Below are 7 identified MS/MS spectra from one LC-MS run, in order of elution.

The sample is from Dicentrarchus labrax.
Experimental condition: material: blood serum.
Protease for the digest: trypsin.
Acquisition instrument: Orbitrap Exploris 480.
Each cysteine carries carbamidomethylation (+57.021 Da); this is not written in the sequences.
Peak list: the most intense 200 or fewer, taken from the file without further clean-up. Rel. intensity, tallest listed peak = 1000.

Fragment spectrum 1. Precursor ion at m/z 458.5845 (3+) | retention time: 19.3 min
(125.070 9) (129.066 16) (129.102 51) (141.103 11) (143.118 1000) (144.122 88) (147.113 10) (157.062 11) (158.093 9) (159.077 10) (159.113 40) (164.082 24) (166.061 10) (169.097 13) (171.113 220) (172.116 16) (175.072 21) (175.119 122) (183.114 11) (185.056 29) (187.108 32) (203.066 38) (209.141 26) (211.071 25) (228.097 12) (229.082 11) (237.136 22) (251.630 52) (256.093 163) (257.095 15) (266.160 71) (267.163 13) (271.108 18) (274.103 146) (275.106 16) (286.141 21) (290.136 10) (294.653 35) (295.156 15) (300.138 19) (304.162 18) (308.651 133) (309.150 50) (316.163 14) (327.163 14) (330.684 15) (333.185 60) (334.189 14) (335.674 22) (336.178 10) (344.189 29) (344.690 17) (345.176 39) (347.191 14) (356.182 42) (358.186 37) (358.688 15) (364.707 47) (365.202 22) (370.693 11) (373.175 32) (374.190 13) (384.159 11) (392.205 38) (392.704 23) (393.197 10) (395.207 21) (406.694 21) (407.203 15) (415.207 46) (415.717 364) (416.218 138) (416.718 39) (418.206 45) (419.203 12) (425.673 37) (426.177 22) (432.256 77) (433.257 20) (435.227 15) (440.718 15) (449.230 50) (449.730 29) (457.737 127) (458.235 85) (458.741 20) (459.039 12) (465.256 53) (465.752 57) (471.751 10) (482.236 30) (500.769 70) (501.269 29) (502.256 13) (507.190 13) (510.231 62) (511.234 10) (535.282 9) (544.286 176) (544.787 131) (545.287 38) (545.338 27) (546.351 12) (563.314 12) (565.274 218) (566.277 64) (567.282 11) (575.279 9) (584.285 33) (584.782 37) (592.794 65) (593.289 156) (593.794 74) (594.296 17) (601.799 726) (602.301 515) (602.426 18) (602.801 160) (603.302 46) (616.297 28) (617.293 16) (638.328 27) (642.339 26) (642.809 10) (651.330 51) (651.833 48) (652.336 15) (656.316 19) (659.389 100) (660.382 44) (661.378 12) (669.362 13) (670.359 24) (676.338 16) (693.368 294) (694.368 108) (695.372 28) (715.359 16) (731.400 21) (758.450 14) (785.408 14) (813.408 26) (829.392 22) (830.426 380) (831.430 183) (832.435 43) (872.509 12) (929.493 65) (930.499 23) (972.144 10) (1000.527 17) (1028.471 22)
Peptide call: HVHQNVNLVTGR
Probability correct: 90%
Other candidates: n/a
Modifications: none
Theoretical neutral mass: 1372.7324 Da
Intensity explained: 11%
Species: Dicentrarchus labrax
Labelled peaks: 158.093: y1-NH3, 175.119: y1, 209.141: a2, 237.136: b2, 251.630: b4²⁺, 300.138: b5-NH3²⁺, 308.651: b5²⁺, 309.150: b5²⁺+i, 316.163: y3-NH3, 333.185: y3, 334.189: y9³⁺, 356.182: b3-H2O, 358.186: b6²⁺, 358.688: b6²⁺+i, 374.190: b3, 406.694: b7-NH3²⁺, 415.207: b7²⁺, 432.256: y4, 433.257: y4+i, 471.751: b8²⁺, 502.256: b4, 545.338: y5, 616.297: b5, 659.389: y6, 715.359: b6, 758.450: y7, 829.392: b7, 872.509: y8

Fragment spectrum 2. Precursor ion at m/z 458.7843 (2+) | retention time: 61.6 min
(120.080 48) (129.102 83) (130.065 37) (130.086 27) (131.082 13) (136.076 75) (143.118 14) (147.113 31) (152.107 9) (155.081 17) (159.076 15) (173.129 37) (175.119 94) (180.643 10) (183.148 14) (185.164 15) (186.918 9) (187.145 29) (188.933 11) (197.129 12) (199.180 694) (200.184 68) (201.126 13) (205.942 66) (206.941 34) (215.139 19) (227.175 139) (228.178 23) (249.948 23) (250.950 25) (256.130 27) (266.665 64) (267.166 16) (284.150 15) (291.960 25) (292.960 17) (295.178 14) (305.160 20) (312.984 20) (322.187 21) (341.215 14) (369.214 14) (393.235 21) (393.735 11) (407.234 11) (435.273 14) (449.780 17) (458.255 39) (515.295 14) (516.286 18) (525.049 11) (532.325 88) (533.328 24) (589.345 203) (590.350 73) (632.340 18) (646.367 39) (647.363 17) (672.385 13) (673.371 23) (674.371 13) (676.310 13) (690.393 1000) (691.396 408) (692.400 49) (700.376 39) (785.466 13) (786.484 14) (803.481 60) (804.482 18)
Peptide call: LITGPLFR
Probability correct: 99%
Other candidates: n/a
Modifications: none
Theoretical neutral mass: 915.5542 Da
Intensity explained: 80%
Species: Dicentrarchus labrax
Labelled peaks: 120.080: immonium F, 131.082: internal TG-CO, 155.081: internal GP, 159.076: internal TG, 175.119: y1, 187.145: internal IT-CO, 197.129: internal IT-H2O, 199.180: a2, 200.184: a2+i, 215.139: internal IT, 227.175: b2, 228.178: b2+i, 256.130: internal TGP, 266.665: y4²⁺, 267.166: y4²⁺+i, 295.178: y5²⁺, 305.160: y2-NH3, 322.187: y2, 369.214: internal ITGP, 393.235: y7-H2O²⁺, 393.735: y7-H2O²⁺+i, 435.273: y3, 449.780: precursor-H2O²⁺, 515.295: y4-NH3, 532.325: y4, 533.328: y4+i, 589.345: y5, 590.350: y5+i, 672.385: y6-H2O, 673.371: y6-NH3, 674.371: y6-NH3+i, 690.393: y6, 691.396: y6+i, 692.400: y6+2i, 785.466: y7-H2O, 803.481: y7, 804.482: y7+i

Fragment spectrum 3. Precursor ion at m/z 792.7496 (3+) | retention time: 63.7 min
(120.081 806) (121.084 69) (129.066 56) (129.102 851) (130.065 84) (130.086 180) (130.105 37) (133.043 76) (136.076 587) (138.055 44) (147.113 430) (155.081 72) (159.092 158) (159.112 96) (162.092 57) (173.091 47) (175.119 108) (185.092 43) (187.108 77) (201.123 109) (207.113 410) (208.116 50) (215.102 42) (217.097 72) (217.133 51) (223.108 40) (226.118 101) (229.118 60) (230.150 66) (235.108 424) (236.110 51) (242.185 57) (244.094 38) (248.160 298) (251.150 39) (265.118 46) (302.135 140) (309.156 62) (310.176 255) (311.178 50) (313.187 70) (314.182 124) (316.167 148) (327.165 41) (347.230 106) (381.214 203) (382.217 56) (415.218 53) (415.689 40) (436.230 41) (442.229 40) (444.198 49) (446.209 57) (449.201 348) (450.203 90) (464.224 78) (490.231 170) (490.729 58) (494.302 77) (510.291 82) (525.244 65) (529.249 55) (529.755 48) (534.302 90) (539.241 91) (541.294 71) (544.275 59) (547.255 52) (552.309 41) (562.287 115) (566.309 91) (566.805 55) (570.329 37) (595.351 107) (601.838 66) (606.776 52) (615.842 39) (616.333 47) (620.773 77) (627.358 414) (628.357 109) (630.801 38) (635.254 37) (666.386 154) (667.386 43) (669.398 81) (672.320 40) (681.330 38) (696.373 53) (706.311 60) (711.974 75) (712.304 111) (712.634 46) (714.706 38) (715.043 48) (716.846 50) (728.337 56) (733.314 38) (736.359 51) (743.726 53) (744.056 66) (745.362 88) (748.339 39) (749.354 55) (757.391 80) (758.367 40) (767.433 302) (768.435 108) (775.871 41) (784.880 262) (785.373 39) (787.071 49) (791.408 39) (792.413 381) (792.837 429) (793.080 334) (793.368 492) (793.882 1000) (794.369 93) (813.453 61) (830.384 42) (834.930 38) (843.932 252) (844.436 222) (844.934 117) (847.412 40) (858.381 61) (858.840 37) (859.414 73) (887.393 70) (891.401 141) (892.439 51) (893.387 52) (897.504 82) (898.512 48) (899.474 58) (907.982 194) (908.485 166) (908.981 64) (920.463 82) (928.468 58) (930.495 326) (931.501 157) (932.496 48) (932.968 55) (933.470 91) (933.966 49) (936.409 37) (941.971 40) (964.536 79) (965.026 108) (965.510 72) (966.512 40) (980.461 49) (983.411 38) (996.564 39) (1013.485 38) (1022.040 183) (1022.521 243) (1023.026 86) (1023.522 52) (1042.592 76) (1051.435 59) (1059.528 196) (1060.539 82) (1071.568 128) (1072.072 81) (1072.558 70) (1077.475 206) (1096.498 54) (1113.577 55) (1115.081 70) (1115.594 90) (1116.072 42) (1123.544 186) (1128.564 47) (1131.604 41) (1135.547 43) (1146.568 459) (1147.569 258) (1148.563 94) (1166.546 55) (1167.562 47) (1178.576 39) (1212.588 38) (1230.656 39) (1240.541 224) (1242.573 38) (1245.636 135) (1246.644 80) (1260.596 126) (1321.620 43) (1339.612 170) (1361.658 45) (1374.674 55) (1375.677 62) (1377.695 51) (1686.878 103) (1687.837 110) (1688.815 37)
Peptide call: FSVDIKPSKEVSEYTATIAYK
Probability correct: 99%
Other candidates: n/a
Modifications: none
Theoretical neutral mass: 2375.2260 Da
Intensity explained: 51%
Species: Dicentrarchus labrax
Labelled peaks: 120.081: immonium F, 121.084: immonium F+i, 129.102: y1-H2O, 130.086: y1-NH3, 130.105: y1-H2O+i, 136.076: immonium Y, 147.113: y1, 155.081: internal TA-H2O, 159.112: internal SV-CO, 173.091: internal TA, 185.092: internal PS, 187.108: internal SV, 201.123: internal DI-CO, 207.113: a2, 208.116: a2+i, 215.102: internal VD, 217.097: b2-H2O, 229.118: internal DI, 235.108: b2, 236.110: b2+i, 242.185: internal IK, 265.118: internal YT, 302.135: internal SVD, 310.176: y2, 311.178: y2+i, 313.187: internal KPS, 316.167: b3-H2O, 381.214: y3, 382.217: y3+i, 415.218: internal SVDI, 442.229: internal PSKE, 449.201: b4, 450.203: b4+i, 494.302: y4, 544.275: b5-H2O, 562.287: b5, 566.309: b10²⁺, 566.805: b10²⁺+i, 595.351: y5, 615.842: b11²⁺, 666.386: y6, 667.386: y6+i, 743.726: y20³⁺, 744.056: y20³⁺+i, 767.433: y7, 768.435: y7+i, 787.071: precursor-NH3³⁺, 834.930: y15-H2O²⁺, 843.932: y15²⁺, 844.436: y15²⁺+i, 844.934: y15²⁺+2i, 847.412: b15-NH3²⁺, 899.474: y16-NH3²⁺, 907.982: y16²⁺, 908.485: y16²⁺+i, 908.981: y16²⁺+2i, 930.495: y8, 931.501: y8+i, 932.968: b17-H2O²⁺, 933.470: b17-NH3²⁺, 933.966: b17-NH3²⁺+i, 941.971: b17²⁺, 964.536: y17²⁺, 1022.040: y18²⁺, 1059.528: y9, 1060.539: y9+i, 1071.568: y19²⁺, 1072.072: y19²⁺+i, 1113.577: b10-H2O, 1115.081: y20²⁺, 1128.564: y10-H2O, 1131.604: b10, 1146.568: y10, 1147.569: y10+i, 1148.563: y10+2i, 1230.656: b11, 1245.636: y11, 1246.644: y11+i, 1374.674: y12, 1375.677: y12+i, 1686.878: y15

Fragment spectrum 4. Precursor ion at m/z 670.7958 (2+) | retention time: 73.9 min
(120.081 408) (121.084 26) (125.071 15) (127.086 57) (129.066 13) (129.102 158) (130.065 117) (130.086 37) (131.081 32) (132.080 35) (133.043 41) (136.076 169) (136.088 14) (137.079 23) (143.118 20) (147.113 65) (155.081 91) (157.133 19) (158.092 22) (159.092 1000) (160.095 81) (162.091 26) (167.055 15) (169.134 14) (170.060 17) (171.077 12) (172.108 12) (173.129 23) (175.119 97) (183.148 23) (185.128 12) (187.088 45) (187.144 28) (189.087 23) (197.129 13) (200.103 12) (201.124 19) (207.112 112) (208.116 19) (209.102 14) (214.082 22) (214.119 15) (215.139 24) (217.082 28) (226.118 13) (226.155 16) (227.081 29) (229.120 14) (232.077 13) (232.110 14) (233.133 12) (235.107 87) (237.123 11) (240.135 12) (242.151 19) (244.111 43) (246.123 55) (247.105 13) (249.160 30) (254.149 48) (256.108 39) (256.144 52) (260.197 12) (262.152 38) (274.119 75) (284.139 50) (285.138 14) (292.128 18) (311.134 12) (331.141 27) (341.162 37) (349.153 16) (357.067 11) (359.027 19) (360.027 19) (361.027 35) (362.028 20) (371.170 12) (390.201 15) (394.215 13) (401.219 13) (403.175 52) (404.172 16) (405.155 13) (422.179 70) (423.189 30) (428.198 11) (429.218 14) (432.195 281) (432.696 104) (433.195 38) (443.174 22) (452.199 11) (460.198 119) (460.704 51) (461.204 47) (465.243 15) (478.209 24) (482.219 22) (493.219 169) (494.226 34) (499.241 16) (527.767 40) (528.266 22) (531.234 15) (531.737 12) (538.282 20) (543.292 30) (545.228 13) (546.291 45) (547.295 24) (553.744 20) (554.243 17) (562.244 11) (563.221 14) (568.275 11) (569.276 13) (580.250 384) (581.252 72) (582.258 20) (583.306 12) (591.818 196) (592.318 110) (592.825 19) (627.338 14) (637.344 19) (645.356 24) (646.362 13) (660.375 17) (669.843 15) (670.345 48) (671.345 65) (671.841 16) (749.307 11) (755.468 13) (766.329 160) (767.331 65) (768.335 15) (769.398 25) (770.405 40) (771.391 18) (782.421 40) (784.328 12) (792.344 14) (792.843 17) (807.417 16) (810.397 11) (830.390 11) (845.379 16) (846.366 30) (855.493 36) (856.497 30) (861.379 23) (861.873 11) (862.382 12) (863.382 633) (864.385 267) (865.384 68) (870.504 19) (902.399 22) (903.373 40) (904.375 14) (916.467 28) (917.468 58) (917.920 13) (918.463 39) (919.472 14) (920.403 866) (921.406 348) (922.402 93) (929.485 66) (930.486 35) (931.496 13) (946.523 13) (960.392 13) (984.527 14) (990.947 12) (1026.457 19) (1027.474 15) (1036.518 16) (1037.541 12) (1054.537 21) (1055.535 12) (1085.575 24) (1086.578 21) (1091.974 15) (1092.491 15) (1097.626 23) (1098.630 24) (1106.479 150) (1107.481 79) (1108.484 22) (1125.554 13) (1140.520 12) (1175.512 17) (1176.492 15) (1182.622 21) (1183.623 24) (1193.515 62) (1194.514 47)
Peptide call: FSWGPWSACSR
Probability correct: 99%
Other candidates: n/a
Modifications: only the fixed ones
Theoretical neutral mass: 1339.5768 Da
Intensity explained: 66%
Species: Dicentrarchus labrax
Labelled peaks: 120.081: immonium F, 121.084: immonium F+i, 127.086: internal GP-CO, 133.043: immonium C(cam), 155.081: internal GP, 158.092: y1-NH3, 159.092: immonium W, 160.095: immonium W+i, 175.119: y1, 207.112: a2, 208.116: a2+i, 232.077: internal AC, 235.107: b2, 246.123: internal SW-CO, 256.108: internal SW-H2O, 256.144: internal PW-CO, 262.152: y2, 274.119: internal SW, 284.139: internal PW, 331.141: internal SWG, 341.162: internal WGP, 371.170: internal PWS, 403.175: b3-H2O, 404.172: y3-H2O, 405.155: y3-NH3, 422.179: y3, 423.189: y7-H2O²⁺, 432.195: y7²⁺, 432.696: y7²⁺+i, 433.195: y7²⁺+2i, 460.198: b4-H2O, 461.204: b4-H2O+i, 478.209: b4, 493.219: y4, 494.226: y4+i, 545.228: y9-NH3²⁺, 553.744: y9²⁺, 554.243: y9²⁺+i, 562.244: y5-H2O, 563.221: y5-NH3, 580.250: y5, 581.252: y5+i, 582.258: y5+2i, 749.307: y6-NH3, 766.329: y6, 767.331: y6+i, 768.335: y6+2i, 845.379: y7-H2O, 863.382: y7, 864.385: y7+i, 865.384: y7+2i, 902.399: y8-H2O, 903.373: y8-NH3, 904.375: y8-NH3+i, 920.403: y8, 921.406: y8+i, 922.402: y8+2i, 1106.479: y9, 1107.481: y9+i, 1108.484: y9+2i, 1175.512: y10-H2O, 1176.492: y10-NH3, 1193.515: y10, 1194.514: y10+i

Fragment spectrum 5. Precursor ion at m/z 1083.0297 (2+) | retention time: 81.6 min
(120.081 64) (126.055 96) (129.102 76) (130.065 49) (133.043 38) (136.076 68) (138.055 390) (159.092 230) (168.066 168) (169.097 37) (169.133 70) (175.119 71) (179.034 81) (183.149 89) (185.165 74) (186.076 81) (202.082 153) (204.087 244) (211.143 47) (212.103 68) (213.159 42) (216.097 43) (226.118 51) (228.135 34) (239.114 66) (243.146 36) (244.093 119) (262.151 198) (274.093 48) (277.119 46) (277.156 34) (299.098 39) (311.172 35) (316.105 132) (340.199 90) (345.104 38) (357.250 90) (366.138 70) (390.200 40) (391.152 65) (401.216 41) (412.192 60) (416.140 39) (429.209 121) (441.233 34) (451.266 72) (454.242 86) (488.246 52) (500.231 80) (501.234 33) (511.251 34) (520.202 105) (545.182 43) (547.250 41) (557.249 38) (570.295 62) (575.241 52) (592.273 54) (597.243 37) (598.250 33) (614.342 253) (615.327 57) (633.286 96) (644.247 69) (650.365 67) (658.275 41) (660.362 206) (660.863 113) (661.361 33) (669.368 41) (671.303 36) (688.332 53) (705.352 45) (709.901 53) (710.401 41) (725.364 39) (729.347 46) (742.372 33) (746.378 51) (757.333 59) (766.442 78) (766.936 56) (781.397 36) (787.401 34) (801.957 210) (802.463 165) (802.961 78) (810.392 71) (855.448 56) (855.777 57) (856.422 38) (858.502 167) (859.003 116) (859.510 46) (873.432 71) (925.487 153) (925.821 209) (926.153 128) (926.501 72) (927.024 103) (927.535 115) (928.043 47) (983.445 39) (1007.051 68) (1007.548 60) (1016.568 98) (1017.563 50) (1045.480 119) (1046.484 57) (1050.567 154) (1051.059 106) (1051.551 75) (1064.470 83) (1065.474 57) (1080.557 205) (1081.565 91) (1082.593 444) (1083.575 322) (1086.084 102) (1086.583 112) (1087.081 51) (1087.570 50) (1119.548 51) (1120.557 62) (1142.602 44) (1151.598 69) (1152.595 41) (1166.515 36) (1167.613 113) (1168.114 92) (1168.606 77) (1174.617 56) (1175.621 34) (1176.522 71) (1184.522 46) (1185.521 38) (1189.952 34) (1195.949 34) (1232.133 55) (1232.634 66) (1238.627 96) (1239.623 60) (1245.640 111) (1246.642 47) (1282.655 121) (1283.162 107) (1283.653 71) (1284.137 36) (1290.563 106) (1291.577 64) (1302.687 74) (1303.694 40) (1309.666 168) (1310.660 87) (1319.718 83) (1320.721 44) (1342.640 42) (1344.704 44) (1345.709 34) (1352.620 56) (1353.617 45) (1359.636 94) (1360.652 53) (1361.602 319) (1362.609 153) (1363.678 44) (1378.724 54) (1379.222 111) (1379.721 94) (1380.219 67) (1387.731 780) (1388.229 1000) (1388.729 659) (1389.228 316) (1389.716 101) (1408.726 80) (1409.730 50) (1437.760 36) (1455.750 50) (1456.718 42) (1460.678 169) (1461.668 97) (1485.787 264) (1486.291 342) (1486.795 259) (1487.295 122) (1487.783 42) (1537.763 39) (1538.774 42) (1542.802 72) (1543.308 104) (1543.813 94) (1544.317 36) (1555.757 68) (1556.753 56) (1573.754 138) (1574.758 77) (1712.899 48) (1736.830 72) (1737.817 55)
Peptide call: IVGGDDAEVASAPWQVM[+15.9949]LYK
Probability correct: 90%
Other candidates: n/a
Modifications: oxidation on M17
Theoretical neutral mass: 2164.0511 Da
Intensity explained: 9%
Species: Dicentrarchus labrax
Labelled peaks: 129.102: y1-H2O, 136.076: immonium Y, 159.092: immonium W, 185.165: a2, 213.159: b2, 557.249: b6, 570.295: y4, 669.368: y5, 729.347: a8, 757.333: b8, 856.422: b9, 1080.557: y8, 1081.565: y8+i, 1151.598: y9, 1152.595: y9+i, 1238.627: y10, 1239.623: y10+i, 1309.666: y11, 1310.660: y11+i, 1408.726: y12, 1409.730: y12+i, 1537.763: y13, 1538.774: y13+i
Probably co-isolated: SNNLYLVANMGDMQPCPLK [z=2] - 202.082: b2, 357.250: y3, 429.209: b4, 592.273: b5, 873.432: y7, 1045.480: y9, 1176.522: y10, 1290.563: y11, 1361.602: y12, 1460.678: y13, 1573.754: y14, 1736.830: y15

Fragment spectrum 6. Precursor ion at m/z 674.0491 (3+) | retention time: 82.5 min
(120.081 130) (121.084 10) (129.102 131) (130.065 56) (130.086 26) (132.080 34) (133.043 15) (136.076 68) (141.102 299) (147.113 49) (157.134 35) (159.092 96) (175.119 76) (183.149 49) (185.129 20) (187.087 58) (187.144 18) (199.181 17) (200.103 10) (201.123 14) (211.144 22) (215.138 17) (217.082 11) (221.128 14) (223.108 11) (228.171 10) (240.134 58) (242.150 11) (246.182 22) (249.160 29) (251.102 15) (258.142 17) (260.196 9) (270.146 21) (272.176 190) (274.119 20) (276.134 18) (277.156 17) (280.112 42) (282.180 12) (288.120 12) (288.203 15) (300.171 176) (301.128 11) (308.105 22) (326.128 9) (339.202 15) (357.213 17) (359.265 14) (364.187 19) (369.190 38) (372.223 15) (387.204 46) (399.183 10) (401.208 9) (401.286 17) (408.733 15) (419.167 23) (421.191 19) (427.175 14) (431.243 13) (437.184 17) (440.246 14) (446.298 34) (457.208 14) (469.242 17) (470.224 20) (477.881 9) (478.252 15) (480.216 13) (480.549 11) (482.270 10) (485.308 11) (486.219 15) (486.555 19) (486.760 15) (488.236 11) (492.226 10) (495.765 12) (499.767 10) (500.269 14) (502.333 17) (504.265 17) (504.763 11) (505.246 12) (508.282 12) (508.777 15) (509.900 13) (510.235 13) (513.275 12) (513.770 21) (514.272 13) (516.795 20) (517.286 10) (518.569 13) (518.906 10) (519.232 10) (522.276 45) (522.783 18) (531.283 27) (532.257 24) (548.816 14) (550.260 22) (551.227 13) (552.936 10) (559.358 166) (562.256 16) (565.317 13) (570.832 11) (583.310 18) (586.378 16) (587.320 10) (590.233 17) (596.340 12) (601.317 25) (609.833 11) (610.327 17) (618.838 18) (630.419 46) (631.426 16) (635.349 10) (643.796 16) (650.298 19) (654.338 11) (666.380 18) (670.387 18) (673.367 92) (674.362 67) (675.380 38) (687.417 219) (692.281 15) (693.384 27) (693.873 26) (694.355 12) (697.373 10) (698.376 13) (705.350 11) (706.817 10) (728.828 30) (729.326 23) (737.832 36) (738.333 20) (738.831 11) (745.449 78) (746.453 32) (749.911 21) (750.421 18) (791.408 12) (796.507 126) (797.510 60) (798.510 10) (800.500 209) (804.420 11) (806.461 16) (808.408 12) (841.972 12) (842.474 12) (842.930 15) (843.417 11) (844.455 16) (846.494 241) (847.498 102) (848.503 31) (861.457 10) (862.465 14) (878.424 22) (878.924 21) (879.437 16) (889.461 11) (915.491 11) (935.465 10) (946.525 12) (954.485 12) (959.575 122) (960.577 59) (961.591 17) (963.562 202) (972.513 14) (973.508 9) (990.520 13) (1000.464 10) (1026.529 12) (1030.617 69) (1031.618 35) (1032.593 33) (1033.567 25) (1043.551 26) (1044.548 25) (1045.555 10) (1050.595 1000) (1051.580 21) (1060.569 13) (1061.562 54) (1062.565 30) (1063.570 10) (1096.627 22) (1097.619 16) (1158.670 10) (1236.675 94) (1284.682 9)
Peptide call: EKVKETFQAITDALSLVK
Probability correct: 99%
Other candidates: n/a
Modifications: none
Theoretical neutral mass: 2019.1252 Da
Intensity explained: 25%
Species: Dicentrarchus labrax
Labelled peaks: 120.081: immonium F, 121.084: immonium F+i, 129.102: y1-H2O, 130.086: y1-NH3, 147.113: y1, 215.138: y4-NH3²⁺, 228.171: y2-H2O, 240.134: b2-H2O, 246.182: y2, 258.142: b2, 339.202: b3-H2O, 357.213: b3, 359.265: y3, 446.298: y4, 485.308: b4, 486.760: b8-H2O²⁺, 495.765: b8²⁺, 522.276: b9-H2O²⁺, 522.783: b9-H2O²⁺+i, 531.283: b9²⁺, 570.832: y11-H2O²⁺, 596.340: b5-H2O, 630.419: y6, 631.426: y6+i, 698.376: b6-NH3, 745.449: y7, 746.453: y7+i, 844.455: b7-H2O, 846.494: y8, 847.498: y8+i, 848.503: y8+2i, 862.465: b7, 959.575: y9, 960.577: y9+i, 972.513: b8-H2O, 973.508: b8-H2O+i, 990.520: b8, 1030.617: y10, 1031.618: y10+i, 1033.567: a9, 1043.551: b9-H2O, 1044.548: b9-H2O+i, 1045.555: b9-H2O+2i, 1061.562: b9, 1062.565: b9+i, 1063.570: b9+2i, 1158.670: y11

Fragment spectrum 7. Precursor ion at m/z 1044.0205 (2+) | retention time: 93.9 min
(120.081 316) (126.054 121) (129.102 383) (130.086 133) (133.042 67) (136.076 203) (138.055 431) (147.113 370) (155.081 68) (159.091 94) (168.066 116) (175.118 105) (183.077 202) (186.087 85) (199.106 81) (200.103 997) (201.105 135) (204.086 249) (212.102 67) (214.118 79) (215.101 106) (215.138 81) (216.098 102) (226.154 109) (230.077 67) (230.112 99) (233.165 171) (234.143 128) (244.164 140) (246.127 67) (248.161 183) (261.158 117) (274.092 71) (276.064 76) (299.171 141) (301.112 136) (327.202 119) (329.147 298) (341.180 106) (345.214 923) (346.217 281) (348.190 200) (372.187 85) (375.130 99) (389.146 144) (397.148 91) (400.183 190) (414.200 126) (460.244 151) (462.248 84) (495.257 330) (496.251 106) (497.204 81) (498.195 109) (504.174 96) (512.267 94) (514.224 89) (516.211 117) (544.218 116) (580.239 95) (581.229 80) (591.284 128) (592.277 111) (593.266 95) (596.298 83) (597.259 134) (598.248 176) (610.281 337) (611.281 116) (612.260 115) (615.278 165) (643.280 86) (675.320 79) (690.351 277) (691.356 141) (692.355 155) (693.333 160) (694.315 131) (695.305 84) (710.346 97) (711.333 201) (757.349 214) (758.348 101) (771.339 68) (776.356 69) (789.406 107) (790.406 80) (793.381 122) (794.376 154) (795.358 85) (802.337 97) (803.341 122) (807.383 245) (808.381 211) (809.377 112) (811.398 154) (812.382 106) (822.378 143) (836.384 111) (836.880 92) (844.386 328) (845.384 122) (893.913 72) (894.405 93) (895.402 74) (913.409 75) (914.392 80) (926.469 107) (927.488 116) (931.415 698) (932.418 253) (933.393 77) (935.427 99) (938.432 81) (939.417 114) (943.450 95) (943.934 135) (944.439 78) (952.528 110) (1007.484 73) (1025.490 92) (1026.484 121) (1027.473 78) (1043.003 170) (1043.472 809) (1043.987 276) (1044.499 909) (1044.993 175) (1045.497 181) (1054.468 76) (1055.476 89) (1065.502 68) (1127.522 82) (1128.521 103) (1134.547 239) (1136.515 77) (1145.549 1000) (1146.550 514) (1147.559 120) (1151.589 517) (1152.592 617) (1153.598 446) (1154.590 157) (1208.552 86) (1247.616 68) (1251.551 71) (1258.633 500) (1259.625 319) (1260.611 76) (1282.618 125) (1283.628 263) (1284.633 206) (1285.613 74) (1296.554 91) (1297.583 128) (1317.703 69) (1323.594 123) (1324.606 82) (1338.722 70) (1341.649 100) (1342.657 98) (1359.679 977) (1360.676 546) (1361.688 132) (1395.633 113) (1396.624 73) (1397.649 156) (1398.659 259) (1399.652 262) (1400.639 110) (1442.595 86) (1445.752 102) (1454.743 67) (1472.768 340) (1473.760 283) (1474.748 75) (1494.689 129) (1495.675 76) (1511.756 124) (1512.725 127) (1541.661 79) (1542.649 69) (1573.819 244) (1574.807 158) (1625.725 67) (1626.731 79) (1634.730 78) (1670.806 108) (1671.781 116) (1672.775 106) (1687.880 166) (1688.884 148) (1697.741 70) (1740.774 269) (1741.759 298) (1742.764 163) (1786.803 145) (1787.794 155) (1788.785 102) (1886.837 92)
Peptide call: VDNANTLTITLSSFDFNSK
Probability correct: 99%
Other candidates: n/a
Modifications: none
Theoretical neutral mass: 2086.0219 Da
Intensity explained: 37%
Species: Dicentrarchus labrax
Labelled peaks: 120.081: immonium F, 129.102: y1-H2O, 130.086: y1-NH3, 147.113: y1, 186.087: internal NA, 215.101: b2, 215.138: internal TL, 216.098: internal NT, 230.077: internal DN, 234.143: y2, 301.112: internal DNA, 329.147: b3, 348.190: y3, 372.187: a4, 400.183: b4, 495.257: y4, 497.204: b5-NH3, 514.224: b5, 592.277: y5-H2O, 593.266: y5-NH3, 597.259: b6-H2O, 598.248: b6-NH3, 610.281: y5, 611.281: y5+i, 615.278: b6, 710.346: b7-H2O, 711.333: b7-NH3, 757.349: y6, 758.348: y6+i, 811.398: b8-H2O, 812.382: b8-NH3, 844.386: y7, 845.384: y7+i, 913.409: y8-H2O, 914.392: y8-NH3, 931.415: y8, 932.418: y8+i, 1026.484: y9-H2O, 1027.473: y9-NH3, 1127.522: y10-H2O, 1128.521: y10-NH3, 1145.549: y10, 1146.550: y10+i, 1147.559: y10+2i, 1258.633: y11, 1259.625: y11+i, 1341.649: y12-H2O, 1342.657: y12-H2O+i, 1359.679: y12, 1360.676: y12+i, 1361.688: y12+2i, 1454.743: y13-H2O, 1472.768: y13, 1473.760: y13+i, 1573.819: y14, 1670.806: y15-NH3, 1687.880: y15, 1688.884: y15+i